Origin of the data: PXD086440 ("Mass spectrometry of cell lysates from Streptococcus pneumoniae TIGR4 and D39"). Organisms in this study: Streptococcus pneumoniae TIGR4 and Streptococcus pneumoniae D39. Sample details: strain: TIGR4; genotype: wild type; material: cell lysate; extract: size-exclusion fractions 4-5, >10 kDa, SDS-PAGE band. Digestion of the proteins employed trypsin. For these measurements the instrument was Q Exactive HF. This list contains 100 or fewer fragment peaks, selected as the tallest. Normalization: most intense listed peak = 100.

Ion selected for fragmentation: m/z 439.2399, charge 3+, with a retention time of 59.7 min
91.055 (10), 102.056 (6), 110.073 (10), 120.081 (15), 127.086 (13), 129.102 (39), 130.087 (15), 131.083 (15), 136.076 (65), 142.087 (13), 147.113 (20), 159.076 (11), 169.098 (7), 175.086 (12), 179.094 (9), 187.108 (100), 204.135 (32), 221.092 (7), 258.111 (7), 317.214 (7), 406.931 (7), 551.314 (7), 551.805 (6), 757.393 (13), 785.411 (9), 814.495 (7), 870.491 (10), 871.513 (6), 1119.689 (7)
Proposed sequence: DVSAEMRPIIGK
Confidence: 90%
Modified residues: none; Molecular formula: C56H98N16O18S; Monoisotopic mass: 1314.6966 Da; Mass error: +1.0 ppm; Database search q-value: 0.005; From protein: Phenylalanine--tRNA ligase alpha subunit (pheS, Q04LU1); Location: 53-64; Taxon: Streptococcus pneumoniae
Assignments:
ion	m/z
y1	147.113
y2	204.135
y3	317.214
y7	814.495
y10^2+	551.314
y1-H2O	129.102
y1-NH3	130.087
a2	187.108
imm. E	102.056